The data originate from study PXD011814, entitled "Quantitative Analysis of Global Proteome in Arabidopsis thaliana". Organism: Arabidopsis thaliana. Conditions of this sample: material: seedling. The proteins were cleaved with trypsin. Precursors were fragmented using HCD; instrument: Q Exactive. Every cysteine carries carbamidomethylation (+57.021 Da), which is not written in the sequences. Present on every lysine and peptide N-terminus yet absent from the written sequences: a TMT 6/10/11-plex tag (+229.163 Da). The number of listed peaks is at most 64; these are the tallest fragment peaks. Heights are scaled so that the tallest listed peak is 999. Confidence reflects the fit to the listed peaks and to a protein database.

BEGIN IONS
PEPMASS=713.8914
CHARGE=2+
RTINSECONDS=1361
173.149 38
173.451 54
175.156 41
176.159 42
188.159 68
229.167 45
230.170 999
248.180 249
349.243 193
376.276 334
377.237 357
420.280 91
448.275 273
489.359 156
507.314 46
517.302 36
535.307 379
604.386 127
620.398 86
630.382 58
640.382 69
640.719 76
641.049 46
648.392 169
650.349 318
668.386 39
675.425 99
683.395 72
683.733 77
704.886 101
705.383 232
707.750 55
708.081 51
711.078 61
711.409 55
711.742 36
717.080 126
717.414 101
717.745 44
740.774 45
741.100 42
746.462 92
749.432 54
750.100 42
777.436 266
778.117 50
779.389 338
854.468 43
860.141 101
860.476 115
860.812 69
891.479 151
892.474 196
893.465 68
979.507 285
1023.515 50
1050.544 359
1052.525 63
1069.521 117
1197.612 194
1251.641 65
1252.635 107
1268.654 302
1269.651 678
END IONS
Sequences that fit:
1. FASIENCK (confident)
Mods: only the fixed ones
Formula: C57[13C]8H105N13[15N]2O18S
Calculated monoisotopic mass: 1425.7692 Da
Mass error: -0.7 ppm
Explained intensity: 56%
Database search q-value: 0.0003
Neutral mass: 1425.768 Da
Peaks accounted for:
mz,ion
230.170,cleaved tag
535.307,b3
1050.544,y7
377.237,b1
779.389,y4
376.276,y1
650.349,y3
979.507,y6
448.275,b2
777.436,b5
705.383,precursor-NH3^2
892.474,y5
349.243,a1
648.392,b4
891.479,b6
704.886,precursor-H2O^2
420.280,a2
620.398,a4
630.382,b4-H2O
507.314,a3
517.302,b3-H2O